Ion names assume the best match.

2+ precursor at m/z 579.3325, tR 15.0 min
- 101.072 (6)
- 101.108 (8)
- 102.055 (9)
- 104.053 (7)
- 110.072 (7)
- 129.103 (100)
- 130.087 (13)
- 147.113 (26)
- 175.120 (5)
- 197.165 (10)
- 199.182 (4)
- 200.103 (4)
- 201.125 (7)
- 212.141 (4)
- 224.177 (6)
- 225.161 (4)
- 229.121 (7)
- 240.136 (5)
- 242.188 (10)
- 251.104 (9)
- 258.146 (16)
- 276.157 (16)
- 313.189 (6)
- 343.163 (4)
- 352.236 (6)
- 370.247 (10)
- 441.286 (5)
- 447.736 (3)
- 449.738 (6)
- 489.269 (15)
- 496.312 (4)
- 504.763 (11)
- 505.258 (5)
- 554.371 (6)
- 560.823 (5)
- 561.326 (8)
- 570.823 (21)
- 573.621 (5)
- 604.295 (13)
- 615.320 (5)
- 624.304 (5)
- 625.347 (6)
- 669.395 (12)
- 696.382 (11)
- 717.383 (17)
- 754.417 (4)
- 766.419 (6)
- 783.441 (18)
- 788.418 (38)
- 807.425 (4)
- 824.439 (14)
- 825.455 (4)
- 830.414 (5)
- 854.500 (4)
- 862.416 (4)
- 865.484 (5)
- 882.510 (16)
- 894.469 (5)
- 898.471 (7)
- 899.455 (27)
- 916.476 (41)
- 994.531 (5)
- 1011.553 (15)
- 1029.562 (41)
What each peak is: 147.113 is y1 +K; 276.157 is y2 +E; 489.269 is y4 +NV; 604.295 is y5 +D; 717.383 is y6 +L; 788.418 is y7 +A; 916.476 is y8 +Q; 1029.562 is y9 +L; 242.188 is b2 +KL; 370.247 is b3 +Q; 441.286 is b4 +A; 554.371 is b5 +L; 669.395 is b6 +D; 783.441 is b7 +N; 882.510 is b8 +V; 1011.553 is b9 +E; 129.103 is y1-18; 130.087 is y1-17; 258.146 is y2-18; 898.471 is y8-18; 899.455 is y8-17; 449.738 is y8-18(2+); 224.177 is b2-18; 225.161 is b2-17; 352.236 is b3-18; 766.419 is b7-17; 865.484 is b8-17; 994.531 is b9-17; 101.108 is a1; 570.823 is prec-17(2+); 200.103 is internal QA; 201.125 is internal LD-28; 229.121 is internal LD; 313.189 is internal LQA; 343.163 is internal LDN; 101.072 is Q immonium; 102.055 is E immonium
Putative peptide: KLQALDNVEK (0.99)
PTMs: none
Formula: C50H88N14O17
Calculated mass: 1156.6452 Da
Error: +4.5 ppm
Bonds covered: 9 of 9
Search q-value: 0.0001
From protein: Predicted nucleotide-binding protein, sugar kinase/HSP70/actin superfamily (SAMN02745219_03171, A0A1M6LKE8)
Position in protein: 142-151
Neutral mass: 1156.650 Da

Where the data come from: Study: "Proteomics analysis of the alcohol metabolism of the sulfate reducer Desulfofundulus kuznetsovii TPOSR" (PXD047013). The specimen is from Desulfofundulus sp. TPOSR. Sample details: strain: TPOSR (DSM 110707); genome: GCF_011393055.1; material: cells; treatment: lactate (20 mM) as electron donor; time: mid-exponential phase. enzyme=trypsin. Which instrument and fragmentation? Orbitrap Exploris 480 and HCD.